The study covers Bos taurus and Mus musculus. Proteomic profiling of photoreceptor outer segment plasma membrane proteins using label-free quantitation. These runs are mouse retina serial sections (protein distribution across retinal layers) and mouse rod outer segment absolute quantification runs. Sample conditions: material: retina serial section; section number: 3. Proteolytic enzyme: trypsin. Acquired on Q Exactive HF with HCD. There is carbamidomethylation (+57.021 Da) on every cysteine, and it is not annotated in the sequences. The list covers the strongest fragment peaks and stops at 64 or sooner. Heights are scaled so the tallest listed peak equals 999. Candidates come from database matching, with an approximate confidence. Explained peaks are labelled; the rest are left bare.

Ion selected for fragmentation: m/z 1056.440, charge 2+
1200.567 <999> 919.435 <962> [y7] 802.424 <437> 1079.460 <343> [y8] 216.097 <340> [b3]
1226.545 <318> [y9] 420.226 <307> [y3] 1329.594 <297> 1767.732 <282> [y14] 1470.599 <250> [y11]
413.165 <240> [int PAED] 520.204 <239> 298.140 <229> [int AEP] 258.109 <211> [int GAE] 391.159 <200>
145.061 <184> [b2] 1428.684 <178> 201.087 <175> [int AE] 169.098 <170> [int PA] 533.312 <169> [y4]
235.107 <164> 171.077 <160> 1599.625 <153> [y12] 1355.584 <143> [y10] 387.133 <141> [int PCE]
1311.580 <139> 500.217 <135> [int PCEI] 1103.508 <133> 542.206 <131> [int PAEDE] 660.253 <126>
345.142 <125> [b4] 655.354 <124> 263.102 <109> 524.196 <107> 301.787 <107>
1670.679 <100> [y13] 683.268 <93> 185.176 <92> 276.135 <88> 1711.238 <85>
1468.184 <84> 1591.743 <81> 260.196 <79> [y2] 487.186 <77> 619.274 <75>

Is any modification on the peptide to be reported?
No, none to report.

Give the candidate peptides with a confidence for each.
SGAEPAEDEFCPCEICLK
Est. probability: 99%
Runners-up: none in contention

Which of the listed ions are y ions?
y2, y3, y4, y7, y8, y9, y10, y11, y12, y13 and y14.